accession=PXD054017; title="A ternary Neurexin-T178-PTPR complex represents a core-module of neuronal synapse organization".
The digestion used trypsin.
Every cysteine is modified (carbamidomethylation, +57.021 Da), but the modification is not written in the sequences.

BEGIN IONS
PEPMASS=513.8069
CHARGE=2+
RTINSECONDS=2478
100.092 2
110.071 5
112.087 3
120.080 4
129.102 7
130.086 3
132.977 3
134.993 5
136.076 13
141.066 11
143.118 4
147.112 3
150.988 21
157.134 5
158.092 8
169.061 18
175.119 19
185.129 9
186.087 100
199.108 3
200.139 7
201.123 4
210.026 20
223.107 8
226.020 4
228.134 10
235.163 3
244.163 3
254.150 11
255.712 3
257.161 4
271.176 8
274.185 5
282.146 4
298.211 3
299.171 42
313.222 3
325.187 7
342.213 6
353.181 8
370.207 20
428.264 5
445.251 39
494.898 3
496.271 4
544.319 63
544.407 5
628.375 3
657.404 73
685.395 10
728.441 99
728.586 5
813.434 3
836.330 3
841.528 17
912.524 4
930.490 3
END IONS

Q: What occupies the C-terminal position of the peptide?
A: R (arginine).

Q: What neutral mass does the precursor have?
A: Evaluating 2 × (m/z − 1.00728) gives 1025.599 Da.

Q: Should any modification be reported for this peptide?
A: Modifications to report: none.

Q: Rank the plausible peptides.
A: ANIAIVGNVR
How sure: confident

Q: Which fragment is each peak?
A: R-NH3 immonium = 112.087, int. IA-CO = 157.134, a2 = 158.092, b2-NH3 = 169.061, y1 = 175.119, int. IA = 185.129, b2 = 186.087, int. NI-CO = 200.139, int. NI = 228.134, y2-NH3 = 257.161, a3 = 271.176, y2 = 274.185, b3-NH3 = 282.146, int. IAI = 298.211, b3 = 299.171, a4 = 342.213, b4-NH3 = 353.181, b4 = 370.207, y4 = 445.251, y5 = 544.319, y6 = 657.404, y7 = 728.441, y8 = 841.528

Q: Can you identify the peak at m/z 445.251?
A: m/z 445.251 is due to y4, that is, the last 4 residues (GNVR), charge 1+.

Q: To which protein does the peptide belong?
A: Neurexin-1 (Nrxn1, Q9CS84, Mus musculus), residues 1323 to 1332 (other genes whose proteins hold it: 1).